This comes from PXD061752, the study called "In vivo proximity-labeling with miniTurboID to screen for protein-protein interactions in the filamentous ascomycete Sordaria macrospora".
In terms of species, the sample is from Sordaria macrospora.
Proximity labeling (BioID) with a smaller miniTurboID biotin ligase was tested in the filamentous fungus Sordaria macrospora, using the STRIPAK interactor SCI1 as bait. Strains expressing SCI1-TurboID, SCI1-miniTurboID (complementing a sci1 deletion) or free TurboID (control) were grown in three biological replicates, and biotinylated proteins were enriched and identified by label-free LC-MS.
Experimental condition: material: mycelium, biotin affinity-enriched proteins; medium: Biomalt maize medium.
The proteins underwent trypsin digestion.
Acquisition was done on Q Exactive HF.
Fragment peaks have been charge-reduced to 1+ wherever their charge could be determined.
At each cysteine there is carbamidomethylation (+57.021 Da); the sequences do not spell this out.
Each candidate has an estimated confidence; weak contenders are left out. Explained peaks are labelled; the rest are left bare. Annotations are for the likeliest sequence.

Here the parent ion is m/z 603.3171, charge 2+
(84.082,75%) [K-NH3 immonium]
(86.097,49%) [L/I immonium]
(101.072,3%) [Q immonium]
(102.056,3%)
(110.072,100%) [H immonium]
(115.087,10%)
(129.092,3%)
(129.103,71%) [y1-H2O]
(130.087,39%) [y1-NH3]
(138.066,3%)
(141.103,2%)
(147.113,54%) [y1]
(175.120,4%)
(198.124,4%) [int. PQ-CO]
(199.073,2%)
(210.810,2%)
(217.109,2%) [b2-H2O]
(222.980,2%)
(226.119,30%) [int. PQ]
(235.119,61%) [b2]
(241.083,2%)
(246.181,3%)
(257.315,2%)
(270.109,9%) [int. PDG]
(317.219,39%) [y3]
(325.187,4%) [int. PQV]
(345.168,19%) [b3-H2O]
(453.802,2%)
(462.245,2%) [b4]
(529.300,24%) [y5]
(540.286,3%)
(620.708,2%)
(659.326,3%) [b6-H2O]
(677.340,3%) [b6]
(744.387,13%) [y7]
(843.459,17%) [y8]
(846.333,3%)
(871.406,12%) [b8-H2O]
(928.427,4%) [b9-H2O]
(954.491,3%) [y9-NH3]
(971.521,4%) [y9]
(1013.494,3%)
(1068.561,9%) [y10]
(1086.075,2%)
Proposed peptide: HPQVSQPDGLK, high
Chemical formula: C52H84N16O17
Calculated monoisotopic mass: 1204.6200 Da
Precursor mass error: -0.3 ppm
Matched intensity: 92%
Bond coverage: 7 of 10
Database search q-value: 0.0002
Protein: Uncharacterized protein (SMACR_03617, A0A8S8ZZ68)
Position in protein: 54-64
Organism: Sordaria macrospora
Neutral mass: 1204.620 Da